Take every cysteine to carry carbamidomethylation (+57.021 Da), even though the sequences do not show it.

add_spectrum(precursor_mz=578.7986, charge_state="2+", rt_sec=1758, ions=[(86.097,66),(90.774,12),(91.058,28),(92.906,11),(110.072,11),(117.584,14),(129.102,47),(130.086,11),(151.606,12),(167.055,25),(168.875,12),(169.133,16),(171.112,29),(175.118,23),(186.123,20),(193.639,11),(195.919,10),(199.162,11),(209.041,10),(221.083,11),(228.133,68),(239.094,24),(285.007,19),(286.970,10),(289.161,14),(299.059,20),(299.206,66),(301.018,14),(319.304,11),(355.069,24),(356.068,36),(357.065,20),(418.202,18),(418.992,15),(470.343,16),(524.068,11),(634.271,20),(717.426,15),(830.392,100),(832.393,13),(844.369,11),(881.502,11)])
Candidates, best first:
* IGGVPVTDENR (confidence 99%)
PTMs: none
Elemental formula: C48H81N15O18
Theoretical neutral mass: 1155.5884 Da
Precursor error: -5.0 ppm
Bonds covered: 7 of 10
Protein: Cyclic peptide transporter (NITMOv2_2461, A0A0K2GDD1)
Residues: 430-440
Precursor neutral mass: 1155.583 Da
Matched peaks: 830.392 y7; 228.133 b3; 86.097 imm. L/I; 171.112 b2; 175.118 y1; 634.271 y5; 418.202 y3; 289.161 y2

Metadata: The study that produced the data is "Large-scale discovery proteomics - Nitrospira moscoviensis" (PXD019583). The sample under study is from Nitrospira moscoviensis. The enzyme used for digestion was trypsin. Run on Q Exactive.